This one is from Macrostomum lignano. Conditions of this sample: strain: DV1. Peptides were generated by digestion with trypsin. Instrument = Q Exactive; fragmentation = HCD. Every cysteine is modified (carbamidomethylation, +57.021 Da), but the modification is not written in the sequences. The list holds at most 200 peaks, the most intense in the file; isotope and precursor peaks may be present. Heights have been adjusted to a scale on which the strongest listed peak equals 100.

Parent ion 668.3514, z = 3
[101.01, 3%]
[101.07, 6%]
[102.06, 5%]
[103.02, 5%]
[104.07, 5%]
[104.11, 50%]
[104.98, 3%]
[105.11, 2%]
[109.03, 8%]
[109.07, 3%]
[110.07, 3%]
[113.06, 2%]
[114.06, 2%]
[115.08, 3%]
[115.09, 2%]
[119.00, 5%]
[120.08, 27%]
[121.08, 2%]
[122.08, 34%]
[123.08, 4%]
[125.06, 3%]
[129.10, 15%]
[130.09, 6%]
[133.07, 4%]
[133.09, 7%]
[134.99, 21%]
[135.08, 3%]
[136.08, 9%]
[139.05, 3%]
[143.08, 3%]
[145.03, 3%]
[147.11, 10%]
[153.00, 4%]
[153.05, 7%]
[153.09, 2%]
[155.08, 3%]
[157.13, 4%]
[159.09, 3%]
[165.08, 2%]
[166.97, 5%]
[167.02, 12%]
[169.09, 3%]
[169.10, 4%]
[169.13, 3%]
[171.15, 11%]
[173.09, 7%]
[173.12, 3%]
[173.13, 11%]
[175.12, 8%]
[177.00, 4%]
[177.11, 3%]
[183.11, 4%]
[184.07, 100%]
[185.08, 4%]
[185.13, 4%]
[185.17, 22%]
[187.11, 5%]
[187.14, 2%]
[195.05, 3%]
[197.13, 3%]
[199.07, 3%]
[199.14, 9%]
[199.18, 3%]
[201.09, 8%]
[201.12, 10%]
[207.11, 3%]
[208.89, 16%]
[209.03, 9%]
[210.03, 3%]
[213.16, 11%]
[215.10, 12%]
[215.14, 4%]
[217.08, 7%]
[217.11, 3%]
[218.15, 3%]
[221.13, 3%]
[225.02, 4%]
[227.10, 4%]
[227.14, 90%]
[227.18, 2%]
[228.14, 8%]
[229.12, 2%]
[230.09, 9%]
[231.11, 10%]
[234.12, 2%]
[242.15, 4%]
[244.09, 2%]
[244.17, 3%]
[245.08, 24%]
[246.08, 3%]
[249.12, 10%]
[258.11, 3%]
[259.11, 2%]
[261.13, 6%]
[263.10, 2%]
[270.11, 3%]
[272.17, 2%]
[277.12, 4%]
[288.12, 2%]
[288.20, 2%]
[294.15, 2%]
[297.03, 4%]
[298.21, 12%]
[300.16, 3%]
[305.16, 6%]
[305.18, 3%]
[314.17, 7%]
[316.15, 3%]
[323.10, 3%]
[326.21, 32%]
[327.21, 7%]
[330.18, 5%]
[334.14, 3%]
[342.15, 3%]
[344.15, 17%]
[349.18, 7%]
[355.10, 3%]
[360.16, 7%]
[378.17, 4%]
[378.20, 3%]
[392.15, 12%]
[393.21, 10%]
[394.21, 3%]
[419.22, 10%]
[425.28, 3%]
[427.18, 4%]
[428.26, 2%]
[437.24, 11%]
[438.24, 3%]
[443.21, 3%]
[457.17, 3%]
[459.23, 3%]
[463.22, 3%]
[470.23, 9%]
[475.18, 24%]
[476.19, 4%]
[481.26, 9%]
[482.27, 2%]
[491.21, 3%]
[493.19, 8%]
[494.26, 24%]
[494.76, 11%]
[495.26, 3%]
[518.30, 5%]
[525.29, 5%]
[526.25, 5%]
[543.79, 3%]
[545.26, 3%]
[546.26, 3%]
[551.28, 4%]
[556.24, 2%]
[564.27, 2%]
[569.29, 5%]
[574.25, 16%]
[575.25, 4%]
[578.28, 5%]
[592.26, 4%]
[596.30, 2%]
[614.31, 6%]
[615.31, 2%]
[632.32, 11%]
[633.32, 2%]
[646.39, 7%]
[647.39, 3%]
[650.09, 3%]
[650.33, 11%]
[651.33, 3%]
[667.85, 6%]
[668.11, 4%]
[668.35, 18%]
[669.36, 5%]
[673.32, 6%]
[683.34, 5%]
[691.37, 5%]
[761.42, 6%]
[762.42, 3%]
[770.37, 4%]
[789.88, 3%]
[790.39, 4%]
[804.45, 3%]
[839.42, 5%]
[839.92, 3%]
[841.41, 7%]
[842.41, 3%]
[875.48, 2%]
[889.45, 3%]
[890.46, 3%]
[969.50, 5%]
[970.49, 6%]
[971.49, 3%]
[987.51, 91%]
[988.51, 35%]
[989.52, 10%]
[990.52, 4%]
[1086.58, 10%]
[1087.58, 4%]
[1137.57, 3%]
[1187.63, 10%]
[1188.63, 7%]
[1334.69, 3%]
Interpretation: [+42.0106]-ALVVDEFTVPEDKVNSAK
Certainty: 99%
PTMs: acetylation on the N-terminus
Elemental formula: C89H143N21O31
Theoretical neutral mass: 2002.0259 Da
Mass error: +3.2 ppm
Cleavages seen: 16 of 17
Precursor neutral mass: 2002.032 Da
Explained peaks: {"147.11": "y1+", "218.15": "y2+", "305.18": "y3+", "419.22": "y4+", "518.30": "y5+", "646.39": "y6+", "761.42": "y7+", "890.46": "y8+", "987.51": "y9+", "494.26": "y9++", "1086.58": "y10+", "543.79": "y10++", "1187.63": "y11+", "1334.69": "y12+", "789.88": "y14++", "839.42": "y15++", "114.06": "b1+", "227.14": "b2+", "326.21": "b3+", "425.28": "b4+", "129.10": "y1-H2O+", "130.09": "y1-NH3+", "201.12": "y2-NH3+", "969.50": "y9-H2O+", "970.49": "y9-NH3+", "199.14": "a2+", "298.21": "a3+", "668.35": "precursor+++", "314.17": "int(VVD)", "344.15": "int(VDE)", "360.16": "int(EFT-H2O)", "378.17": "int(EFT)", "392.15": "int(DEF)", "443.21": "int(VVDE)", "470.23": "int(PEDK)", "491.21": "int(VDEF)", "493.19": "int(DEFT)", "569.29": "int(PEDKV)", "683.34": "int(PEDKVN)", "102.06": "imm. E", "120.08": "imm. F", "121.08": "imm. F M+1", "228.14": "b2+ M+1", "327.21": "b3+ M+1", "494.76": "y9++ M+1", "495.26": "y9++ M+2", "647.39": "y6+ M+1", "762.42": "y7+ M+1", "790.39": "y14++ M+1", "839.92": "y15++ M+1", "971.49": "y9-NH3+ M+1", "988.51": "y9+ M+1", "989.52": "y9+ M+2", "990.52": "y9+ M+3", "1087.58": "y10+ M+1", "1188.63": "y11+ M+1"}